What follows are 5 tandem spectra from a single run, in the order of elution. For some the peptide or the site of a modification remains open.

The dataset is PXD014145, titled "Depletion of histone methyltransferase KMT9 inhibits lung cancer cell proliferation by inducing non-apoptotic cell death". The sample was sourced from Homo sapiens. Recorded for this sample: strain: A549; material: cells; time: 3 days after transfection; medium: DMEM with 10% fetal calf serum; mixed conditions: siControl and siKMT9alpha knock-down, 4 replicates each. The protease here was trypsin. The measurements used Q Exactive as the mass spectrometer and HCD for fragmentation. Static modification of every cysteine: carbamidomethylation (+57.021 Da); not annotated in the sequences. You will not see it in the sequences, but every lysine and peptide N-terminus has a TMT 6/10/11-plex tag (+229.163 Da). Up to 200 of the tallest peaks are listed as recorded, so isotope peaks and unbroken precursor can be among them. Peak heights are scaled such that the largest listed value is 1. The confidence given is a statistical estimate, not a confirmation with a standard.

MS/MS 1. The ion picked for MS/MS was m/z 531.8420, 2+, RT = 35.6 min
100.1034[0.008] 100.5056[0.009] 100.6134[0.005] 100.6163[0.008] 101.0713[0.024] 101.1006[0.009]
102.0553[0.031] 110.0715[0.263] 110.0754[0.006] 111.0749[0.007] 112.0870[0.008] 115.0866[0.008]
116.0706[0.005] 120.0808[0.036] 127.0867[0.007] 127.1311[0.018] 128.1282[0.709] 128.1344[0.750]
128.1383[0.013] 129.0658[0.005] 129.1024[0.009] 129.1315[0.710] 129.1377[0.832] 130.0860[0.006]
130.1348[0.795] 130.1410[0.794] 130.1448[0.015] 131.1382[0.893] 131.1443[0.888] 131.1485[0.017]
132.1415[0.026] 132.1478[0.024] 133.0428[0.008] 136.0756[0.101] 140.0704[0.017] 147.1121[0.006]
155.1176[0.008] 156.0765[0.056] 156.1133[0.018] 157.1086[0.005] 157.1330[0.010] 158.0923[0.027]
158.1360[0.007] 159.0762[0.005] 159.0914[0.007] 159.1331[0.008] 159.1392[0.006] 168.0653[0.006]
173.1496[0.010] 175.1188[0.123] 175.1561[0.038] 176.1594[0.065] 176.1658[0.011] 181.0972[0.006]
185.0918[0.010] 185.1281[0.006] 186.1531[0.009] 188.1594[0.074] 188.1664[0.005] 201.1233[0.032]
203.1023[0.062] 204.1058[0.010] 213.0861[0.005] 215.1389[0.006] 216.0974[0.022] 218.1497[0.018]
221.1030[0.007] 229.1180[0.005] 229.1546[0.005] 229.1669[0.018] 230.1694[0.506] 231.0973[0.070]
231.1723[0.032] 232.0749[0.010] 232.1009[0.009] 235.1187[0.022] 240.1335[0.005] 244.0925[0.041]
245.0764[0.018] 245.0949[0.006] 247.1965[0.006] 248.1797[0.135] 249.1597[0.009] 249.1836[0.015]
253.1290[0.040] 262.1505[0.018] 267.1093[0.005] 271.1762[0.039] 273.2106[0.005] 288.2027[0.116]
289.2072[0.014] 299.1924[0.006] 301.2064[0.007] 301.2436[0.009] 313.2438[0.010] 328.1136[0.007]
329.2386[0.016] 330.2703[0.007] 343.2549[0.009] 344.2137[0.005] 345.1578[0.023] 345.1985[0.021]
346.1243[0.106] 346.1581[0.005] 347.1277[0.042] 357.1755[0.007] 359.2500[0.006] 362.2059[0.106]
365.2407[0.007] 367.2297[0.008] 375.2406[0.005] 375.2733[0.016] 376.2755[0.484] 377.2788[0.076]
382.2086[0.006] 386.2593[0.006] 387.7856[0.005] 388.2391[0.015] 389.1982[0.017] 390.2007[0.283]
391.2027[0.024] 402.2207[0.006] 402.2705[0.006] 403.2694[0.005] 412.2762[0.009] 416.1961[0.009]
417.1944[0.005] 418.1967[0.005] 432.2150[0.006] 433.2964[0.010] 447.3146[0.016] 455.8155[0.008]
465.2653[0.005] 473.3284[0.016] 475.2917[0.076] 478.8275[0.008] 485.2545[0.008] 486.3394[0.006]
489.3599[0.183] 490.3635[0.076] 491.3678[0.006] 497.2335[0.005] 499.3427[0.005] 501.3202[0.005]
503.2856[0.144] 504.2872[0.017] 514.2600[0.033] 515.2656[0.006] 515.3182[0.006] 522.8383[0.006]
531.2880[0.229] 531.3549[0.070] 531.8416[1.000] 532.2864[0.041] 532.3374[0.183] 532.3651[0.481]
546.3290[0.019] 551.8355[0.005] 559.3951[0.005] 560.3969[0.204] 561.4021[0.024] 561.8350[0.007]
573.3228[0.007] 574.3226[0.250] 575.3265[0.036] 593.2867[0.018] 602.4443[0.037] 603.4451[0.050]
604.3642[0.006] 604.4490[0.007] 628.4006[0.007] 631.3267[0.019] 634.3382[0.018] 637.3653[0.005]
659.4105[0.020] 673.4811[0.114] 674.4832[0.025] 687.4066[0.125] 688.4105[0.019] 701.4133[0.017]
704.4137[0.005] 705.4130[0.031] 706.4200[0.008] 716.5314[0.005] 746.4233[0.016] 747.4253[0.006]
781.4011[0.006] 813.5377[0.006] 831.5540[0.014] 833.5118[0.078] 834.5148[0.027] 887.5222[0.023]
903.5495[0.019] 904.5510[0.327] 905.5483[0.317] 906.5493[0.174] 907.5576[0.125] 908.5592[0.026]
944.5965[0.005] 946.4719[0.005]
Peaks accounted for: no assignments
Interpretation: no confident match

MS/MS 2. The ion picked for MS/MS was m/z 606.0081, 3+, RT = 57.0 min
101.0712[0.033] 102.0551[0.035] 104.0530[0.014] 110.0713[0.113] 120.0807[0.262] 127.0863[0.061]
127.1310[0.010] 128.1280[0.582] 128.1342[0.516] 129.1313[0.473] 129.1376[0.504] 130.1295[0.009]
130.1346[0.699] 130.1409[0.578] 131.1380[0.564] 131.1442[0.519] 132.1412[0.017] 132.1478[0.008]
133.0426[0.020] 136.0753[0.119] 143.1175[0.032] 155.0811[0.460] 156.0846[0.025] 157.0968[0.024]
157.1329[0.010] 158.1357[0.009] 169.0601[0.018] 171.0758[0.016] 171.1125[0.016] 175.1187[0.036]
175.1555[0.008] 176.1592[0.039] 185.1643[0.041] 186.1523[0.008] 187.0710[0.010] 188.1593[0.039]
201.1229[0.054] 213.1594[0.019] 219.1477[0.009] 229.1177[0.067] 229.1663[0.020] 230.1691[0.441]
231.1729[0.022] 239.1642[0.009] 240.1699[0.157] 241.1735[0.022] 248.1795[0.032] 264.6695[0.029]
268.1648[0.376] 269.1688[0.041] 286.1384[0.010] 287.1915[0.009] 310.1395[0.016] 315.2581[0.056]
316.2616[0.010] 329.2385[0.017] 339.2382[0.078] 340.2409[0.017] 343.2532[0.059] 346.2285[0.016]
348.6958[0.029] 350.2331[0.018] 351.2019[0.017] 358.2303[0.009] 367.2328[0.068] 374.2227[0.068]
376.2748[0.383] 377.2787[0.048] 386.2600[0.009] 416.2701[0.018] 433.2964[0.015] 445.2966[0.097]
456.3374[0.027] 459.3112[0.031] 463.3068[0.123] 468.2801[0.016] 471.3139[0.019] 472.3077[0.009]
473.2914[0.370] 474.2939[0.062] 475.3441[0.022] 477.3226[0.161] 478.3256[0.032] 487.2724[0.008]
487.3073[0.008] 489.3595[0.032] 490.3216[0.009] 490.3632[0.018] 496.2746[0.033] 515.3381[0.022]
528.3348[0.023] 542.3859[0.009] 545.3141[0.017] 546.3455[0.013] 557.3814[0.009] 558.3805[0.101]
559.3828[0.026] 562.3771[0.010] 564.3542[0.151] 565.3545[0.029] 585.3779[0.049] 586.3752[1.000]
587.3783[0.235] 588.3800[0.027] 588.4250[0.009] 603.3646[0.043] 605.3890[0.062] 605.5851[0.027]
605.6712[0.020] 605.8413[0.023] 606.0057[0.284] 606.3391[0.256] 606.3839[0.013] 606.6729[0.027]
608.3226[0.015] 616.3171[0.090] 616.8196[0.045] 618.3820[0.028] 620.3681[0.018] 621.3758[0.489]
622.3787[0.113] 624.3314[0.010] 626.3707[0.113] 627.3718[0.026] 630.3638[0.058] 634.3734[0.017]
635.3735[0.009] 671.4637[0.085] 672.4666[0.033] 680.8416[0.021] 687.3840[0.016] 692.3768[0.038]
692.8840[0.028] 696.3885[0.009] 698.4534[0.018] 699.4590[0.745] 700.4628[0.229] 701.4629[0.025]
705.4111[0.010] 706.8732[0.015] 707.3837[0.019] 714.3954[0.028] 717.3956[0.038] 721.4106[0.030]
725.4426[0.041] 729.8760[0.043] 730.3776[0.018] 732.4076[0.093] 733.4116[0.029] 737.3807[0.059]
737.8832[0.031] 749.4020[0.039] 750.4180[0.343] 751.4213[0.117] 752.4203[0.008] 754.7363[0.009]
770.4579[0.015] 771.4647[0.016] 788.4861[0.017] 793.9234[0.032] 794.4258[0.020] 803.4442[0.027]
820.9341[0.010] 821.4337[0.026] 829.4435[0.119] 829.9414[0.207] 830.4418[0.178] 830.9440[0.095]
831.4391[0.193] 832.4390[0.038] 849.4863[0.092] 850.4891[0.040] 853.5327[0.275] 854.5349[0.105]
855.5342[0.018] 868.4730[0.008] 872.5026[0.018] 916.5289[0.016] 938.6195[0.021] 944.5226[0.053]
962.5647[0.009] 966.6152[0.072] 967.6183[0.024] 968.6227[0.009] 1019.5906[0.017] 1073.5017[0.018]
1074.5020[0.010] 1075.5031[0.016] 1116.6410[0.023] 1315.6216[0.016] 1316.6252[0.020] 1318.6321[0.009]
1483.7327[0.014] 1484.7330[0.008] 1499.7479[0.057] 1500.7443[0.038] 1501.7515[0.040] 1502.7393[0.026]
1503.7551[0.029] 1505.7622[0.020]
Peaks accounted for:
y1 +K 376.2748
y2 +S 463.3068
y3 +Y 626.3707
y4 +V 725.4426
y5 +F 872.5026
b1 +V 329.2385
b2 +S 416.2701
b3 +V 515.3381
b4 +D 630.3638
b5 +S 717.3956
b6 +N 831.4391
b7 +L 944.5226
y2-18 445.2966
y10-17^2 692.3768
a6 803.4442
a7 916.5289
immonium F 120.0807
immonium Y 136.0753
tag ion 230.1691
reporter ion 127.1310
reporter ion 128.1280
reporter ion 128.1342
reporter ion 129.1313
reporter ion 129.1376
reporter ion 130.1295
reporter ion 130.1346
reporter ion 130.1409
reporter ion 131.1380
reporter ion 131.1442
reporter ion+i 132.1412
reporter ion+i 132.1478
tag ion+i 231.1729
y1+i 377.2787
y3+i 627.3718
y10-17^2+i 692.8840
b6+i 832.4390
Interpretation: VSVDSNLFVYSK (highly likely, 90%)
Explained intensity: 39% | Protein: DmX-like protein 2 (DMXL2, Q8TDJ6) | Stretches of unproven order: none

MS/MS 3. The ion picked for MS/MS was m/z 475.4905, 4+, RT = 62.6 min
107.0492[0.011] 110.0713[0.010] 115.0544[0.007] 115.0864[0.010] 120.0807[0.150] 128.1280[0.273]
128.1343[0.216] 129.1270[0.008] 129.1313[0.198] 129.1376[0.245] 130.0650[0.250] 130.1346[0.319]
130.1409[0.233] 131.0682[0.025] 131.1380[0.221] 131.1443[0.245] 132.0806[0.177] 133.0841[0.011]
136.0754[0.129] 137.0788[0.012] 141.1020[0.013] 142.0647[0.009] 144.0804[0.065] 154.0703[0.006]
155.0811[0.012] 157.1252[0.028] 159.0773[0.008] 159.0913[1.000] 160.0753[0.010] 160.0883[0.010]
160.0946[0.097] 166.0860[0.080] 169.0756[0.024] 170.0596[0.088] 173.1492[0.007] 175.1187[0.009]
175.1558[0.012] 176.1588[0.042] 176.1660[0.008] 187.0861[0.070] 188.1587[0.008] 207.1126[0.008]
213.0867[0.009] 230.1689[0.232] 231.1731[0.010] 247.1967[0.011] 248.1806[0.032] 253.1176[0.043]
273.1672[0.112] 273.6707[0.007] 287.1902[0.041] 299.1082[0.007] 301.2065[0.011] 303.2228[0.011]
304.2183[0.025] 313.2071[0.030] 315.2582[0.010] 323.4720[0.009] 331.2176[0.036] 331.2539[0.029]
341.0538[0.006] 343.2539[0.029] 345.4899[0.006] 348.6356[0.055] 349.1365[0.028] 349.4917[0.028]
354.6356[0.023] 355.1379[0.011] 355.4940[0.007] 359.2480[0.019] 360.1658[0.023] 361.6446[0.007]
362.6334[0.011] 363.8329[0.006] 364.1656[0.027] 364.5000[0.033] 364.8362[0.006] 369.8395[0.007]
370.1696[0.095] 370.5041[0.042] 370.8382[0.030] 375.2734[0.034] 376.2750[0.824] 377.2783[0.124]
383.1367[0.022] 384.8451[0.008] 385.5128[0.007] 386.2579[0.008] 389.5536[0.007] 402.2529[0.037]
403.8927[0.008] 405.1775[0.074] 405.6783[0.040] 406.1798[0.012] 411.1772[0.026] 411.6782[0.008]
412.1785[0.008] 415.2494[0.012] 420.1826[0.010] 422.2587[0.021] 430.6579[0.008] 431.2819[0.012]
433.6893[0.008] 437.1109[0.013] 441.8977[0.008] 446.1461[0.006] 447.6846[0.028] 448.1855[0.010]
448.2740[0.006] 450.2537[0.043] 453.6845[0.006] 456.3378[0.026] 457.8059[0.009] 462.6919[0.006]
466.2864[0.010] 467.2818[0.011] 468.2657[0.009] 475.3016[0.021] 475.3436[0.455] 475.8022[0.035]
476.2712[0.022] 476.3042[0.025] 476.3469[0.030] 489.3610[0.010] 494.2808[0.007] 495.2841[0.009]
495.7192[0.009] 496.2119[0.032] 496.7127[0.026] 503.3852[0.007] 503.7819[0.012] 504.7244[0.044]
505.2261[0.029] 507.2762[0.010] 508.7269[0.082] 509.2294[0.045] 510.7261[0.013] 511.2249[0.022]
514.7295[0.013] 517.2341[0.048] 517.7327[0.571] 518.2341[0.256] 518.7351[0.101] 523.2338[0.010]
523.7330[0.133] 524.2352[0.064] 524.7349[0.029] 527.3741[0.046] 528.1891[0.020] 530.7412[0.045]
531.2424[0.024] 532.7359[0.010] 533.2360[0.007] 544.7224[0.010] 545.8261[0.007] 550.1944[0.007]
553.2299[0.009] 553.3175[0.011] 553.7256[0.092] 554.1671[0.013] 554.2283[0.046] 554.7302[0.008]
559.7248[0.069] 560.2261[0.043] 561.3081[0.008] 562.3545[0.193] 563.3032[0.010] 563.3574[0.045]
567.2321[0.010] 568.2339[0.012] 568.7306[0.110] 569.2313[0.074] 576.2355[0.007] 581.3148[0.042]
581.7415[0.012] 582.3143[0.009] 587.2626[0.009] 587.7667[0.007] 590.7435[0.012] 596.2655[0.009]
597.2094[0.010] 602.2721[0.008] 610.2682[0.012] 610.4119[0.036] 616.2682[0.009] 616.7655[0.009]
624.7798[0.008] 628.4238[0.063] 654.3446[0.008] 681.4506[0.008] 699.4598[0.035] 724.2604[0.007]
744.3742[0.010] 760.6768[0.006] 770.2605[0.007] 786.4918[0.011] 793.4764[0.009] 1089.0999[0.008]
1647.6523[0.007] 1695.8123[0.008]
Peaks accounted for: no assignments
Interpretation: not identified

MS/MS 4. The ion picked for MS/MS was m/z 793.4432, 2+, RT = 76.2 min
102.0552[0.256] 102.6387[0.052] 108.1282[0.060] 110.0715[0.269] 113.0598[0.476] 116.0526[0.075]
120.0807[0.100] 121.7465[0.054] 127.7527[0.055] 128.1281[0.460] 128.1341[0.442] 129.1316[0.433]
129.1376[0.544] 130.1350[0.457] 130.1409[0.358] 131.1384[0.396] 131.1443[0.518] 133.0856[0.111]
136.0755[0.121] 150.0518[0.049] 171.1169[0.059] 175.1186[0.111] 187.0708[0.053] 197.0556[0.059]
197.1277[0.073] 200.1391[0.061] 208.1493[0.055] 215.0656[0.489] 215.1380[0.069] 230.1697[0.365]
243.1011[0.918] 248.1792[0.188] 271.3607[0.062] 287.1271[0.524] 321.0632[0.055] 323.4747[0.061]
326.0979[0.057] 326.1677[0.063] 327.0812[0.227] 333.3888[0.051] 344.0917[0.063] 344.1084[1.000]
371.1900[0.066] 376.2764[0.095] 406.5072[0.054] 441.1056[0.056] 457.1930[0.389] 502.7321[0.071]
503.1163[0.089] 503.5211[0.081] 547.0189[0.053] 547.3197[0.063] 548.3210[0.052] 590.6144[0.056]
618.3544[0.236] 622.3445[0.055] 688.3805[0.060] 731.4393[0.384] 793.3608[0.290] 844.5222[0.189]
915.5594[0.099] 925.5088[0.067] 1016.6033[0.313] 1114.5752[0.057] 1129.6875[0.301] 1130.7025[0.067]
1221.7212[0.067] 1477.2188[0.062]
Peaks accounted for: no assignments
Interpretation: not identified

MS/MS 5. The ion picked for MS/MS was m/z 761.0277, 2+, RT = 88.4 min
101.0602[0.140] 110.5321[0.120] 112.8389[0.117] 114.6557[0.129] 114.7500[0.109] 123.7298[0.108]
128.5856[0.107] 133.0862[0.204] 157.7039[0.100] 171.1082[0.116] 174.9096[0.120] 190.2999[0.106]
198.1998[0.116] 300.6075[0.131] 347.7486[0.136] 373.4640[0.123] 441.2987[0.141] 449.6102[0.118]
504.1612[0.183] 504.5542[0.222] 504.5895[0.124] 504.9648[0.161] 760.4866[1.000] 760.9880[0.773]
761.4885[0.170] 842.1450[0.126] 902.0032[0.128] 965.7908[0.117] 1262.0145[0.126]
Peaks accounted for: no assignments
Interpretation: none found